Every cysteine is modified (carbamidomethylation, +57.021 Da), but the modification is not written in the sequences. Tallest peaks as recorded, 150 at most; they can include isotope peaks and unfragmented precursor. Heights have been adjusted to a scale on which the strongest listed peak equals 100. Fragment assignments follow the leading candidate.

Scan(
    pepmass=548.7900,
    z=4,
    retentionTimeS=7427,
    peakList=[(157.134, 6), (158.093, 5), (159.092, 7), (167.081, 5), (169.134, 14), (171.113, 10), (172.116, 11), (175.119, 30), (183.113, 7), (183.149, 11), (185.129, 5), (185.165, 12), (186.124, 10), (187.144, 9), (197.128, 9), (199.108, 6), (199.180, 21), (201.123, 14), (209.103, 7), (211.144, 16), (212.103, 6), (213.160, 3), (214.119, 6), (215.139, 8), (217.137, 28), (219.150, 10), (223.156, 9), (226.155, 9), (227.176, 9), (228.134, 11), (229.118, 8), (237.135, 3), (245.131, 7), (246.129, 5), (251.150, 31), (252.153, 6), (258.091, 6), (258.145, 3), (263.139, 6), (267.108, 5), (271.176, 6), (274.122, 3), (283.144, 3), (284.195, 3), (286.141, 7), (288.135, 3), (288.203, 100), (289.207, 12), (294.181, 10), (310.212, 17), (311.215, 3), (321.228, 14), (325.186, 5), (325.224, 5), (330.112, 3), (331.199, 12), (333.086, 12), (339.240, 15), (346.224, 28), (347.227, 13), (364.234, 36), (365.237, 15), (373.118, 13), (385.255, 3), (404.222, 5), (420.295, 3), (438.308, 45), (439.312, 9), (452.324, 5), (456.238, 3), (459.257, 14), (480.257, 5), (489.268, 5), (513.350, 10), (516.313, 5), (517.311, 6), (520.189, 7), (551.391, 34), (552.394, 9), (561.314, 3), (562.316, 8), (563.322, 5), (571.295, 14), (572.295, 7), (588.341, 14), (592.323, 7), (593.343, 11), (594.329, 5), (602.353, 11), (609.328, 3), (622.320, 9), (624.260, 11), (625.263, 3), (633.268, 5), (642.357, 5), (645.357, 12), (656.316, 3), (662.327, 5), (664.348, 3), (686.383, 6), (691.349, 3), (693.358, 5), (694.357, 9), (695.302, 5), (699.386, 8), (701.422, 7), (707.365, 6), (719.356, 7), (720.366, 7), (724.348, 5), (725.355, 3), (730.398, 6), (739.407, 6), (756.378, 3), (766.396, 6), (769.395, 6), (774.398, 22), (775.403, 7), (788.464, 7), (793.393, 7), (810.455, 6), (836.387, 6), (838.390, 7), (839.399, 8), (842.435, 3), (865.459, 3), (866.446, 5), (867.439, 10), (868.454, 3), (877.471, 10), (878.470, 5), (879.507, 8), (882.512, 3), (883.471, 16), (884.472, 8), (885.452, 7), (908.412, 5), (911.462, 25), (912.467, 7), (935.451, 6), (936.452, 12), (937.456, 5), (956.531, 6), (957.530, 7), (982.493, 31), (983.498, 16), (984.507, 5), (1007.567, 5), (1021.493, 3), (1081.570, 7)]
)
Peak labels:
158.093	y1-17
175.119	y1
211.144	b4-17^2
226.155	b2
271.176	y2-17
286.141	internal GDL
288.203	y2
289.207	y2 13C
310.212	internal PLV
311.215	internal PLV 13C
321.228	b3-18
333.086	internal CGD
339.240	b3
420.295	b4-18
438.308	b4
439.312	b4 13C
456.238	y7^2
516.313	y4
551.391	b5
552.394	b5 13C
645.357	y5
774.398	y6
775.403	y6 13C
865.459	b8-18
866.446	b8-17
883.471	b8
884.472	b8 13C
911.462	y7
912.467	y7 13C
982.493	y8
983.498	y8 13C
984.507	y8 13C2
1081.570	y9
Rank 1: KPLVLCGDLN(+0.98)VAHEEIDLR [95%]
Formula: C95H158N26O31S
Monoisotopic mass: 2191.1307 Da
Cleavages seen: 13 of 18
Source protein: DNA repair nuclease/redox regulator APEX1 (APEX1, P27695)
Protein positions: 203-221
Taxon: Homo sapiens
Residues the ladder does not order: K1-P2, C6-D8, L9-N10, I16-D17

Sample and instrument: Biological source: Homo sapiens. Experimental condition: material: colon mucosa biopsy (sigmoid); clinical group: healthy control; method: nanoLC C18, Q Exactive Plus, positive DDA, label-free. The proteins were cleaved with trypsin. Fragment ions were generated by HCD.